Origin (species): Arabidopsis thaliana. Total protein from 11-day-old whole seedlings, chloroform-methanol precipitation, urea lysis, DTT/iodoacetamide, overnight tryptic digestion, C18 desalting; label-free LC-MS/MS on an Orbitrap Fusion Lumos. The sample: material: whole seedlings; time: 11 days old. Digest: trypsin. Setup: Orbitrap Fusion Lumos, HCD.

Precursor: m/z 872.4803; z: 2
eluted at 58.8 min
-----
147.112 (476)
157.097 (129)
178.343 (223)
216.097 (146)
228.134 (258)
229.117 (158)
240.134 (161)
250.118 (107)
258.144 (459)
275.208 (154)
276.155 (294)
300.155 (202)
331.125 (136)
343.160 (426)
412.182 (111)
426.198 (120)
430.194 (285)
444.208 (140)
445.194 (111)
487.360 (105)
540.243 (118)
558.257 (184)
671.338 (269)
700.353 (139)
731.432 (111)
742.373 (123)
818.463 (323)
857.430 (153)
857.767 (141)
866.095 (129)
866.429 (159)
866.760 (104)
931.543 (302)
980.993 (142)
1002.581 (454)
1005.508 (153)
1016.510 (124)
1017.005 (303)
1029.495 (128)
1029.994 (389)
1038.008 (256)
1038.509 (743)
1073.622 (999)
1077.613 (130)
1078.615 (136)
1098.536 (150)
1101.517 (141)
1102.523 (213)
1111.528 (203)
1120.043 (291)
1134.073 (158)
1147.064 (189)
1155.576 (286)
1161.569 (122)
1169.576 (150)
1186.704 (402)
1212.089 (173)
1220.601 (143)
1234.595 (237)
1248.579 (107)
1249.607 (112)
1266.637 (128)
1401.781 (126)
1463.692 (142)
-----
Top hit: (+43.01)-ALDSQIAALSEDIVKK - fairly high
Modified residues: carbamylation on the N-terminus; Molecular formula: C75H130N20O27; Calculated mass: 1742.9414 Da; Mass error: +2.6 ppm; Share of listed intensity explained: 40%; Bonds covered: 12 of 15; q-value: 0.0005
Marked peaks: 147.112 [y1] | 228.134 [b2] | 275.208 [y2] | 331.125 [int(DSQ)] | 343.160 [b3] | 412.182 [b4-H2O] | 430.194 [b4] | 444.208 [int(LDSQ)] | 445.194 [int(LSED)] | 487.360 [y4] | 540.243 [b5-H2O] | 558.257 [b5] | 671.338 [b6] | 731.432 [y6] | 742.373 [b7] | 818.463 [y7] | 931.543 [y8] | 1002.581 [y9] | 1073.622 [y10] | 1186.704 [y11] | 1401.781 [y13]